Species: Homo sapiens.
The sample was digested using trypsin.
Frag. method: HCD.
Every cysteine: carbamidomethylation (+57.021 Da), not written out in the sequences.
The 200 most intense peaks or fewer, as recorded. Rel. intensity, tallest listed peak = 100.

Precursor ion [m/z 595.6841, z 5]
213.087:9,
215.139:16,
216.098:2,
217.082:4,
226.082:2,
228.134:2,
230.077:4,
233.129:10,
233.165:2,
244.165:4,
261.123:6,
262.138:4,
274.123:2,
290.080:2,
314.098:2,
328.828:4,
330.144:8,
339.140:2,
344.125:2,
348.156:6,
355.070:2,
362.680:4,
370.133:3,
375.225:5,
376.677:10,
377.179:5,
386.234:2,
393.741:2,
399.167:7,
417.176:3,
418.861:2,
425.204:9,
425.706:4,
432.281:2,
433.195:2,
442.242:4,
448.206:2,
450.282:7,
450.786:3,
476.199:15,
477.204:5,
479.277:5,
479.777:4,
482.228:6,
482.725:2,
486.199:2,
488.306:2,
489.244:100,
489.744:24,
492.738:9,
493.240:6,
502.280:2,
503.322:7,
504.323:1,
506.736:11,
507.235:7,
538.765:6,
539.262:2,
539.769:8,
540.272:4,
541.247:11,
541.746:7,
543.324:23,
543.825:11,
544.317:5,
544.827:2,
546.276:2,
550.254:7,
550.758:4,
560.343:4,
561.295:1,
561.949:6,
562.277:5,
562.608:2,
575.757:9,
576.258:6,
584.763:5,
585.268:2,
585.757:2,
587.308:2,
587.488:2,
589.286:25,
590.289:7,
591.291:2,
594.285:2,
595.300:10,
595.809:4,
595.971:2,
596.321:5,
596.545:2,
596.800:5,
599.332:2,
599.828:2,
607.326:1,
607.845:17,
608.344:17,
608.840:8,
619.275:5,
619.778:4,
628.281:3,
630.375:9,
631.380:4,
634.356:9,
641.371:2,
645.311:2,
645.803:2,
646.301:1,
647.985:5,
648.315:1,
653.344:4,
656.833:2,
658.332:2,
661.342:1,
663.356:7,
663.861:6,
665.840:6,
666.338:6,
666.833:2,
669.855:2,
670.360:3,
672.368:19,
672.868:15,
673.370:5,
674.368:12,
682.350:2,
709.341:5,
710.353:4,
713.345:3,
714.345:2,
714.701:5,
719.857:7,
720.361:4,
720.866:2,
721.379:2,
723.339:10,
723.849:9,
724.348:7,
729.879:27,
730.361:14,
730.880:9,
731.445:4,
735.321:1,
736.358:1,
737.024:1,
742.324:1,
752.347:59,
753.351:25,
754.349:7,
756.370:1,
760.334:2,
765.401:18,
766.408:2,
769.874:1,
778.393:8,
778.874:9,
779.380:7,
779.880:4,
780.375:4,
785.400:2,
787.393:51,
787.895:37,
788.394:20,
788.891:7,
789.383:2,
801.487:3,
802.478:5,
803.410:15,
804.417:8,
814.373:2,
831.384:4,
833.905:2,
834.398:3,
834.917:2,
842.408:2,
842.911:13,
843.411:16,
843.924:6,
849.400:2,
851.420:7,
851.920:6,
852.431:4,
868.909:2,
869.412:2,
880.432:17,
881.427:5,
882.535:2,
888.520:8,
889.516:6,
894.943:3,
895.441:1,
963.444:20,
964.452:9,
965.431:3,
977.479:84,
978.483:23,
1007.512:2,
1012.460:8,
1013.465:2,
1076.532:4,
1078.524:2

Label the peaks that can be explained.
630.38 y(5); 393.74 y(6)(2+) +R; 450.28 y(7)(2+) +L; 543.32 y(8)(2+) +W; 607.85 y(9)(2+) +E; 672.37 y(10)(2+) +E; 729.88 y(11)(2+) +D; 787.39 y(12)(2+) +D; 851.42 y(13)(2+) +Q; 894.94 y(14)(2+) +S; 709.34 y(17)(3+) +YSS; 339.14 b(3) +[Carbamyl]-ASH; 476.20 b(4) +H; 589.29 b(5) +I; 752.35 b(6) +Y; 376.68 b(6)(2+); 849.40 b(7) +P; 425.20 b(7)(2+); 1012.46 b(8) +Y; 506.74 b(8)(2+); 550.25 b(9)(2+) +S; 882.54 y(7)-17; 599.33 y(9)-17(2+); 663.36 y(10)-18(2+); 778.39 y(12)-18(2+); 778.87 y(12)-17(2+); 842.91 y(13)-17(2+); 831.38 b(7)-18; 541.25 b(9)-18(2+); 584.76 b(10)-18(2+); 628.28 b(11)-18(2+); 448.21 a(4); 724.35 a(6); 330.14 internal-PYS-18; 348.16 internal-PYS; 377.18 b(6)(2+) isotope; 425.71 b(7)(2+) isotope; 450.79 y(7)(2+) isotope; 477.20 b(4) isotope; 507.24 b(8)(2+) isotope; 541.75 b(9)-18(2+) isotope; 543.83 y(8)(2+) isotope; 550.76 b(9)(2+) isotope; 585.27 b(10)-18(2+) isotope; 590.29 b(5) isotope; 591.29 b(5) 2nd isotope; 599.83 y(9)-17(2+) isotope; 608.34 y(9)(2+) isotope; 608.84 y(9)(2+) 2nd isotope; 631.38 y(5) isotope; 663.86 y(10)-18(2+) isotope; 672.87 y(10)(2+) isotope; 673.37 y(10)(2+) 2nd isotope; 753.35 b(6) isotope; 754.35 b(6) 2nd isotope; 779.38 y(12)-17(2+) isotope; 779.88 y(12)-17(2+) 2nd isotope; 780.38 y(12)-17(2+) 3rd isotope; 787.90 y(12)(2+) isotope; 788.39 y(12)(2+) 2nd isotope; 788.89 y(12)(2+) 3rd isotope; 843.41 y(13)-17(2+) isotope; 851.92 y(13)(2+) isotope; 895.44 y(14)(2+) isotope; 1013.47 b(8) isotope

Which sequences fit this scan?
[Carbamyl]-ASHHIYPYSSSQDDEEWLRPVMRK
Conf.: 99%
Next best: none

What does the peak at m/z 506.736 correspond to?
The ion at m/z 506.736 is b(8)(2+), corresponding to the first 8 residues (ASHHIYPY), charge 2+.

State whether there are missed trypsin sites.
The enzyme failed to cut after R23, giving a count of 1.

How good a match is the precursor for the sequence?
The m/z should be 595.6838 in theory, so the error is +0.4 ppm.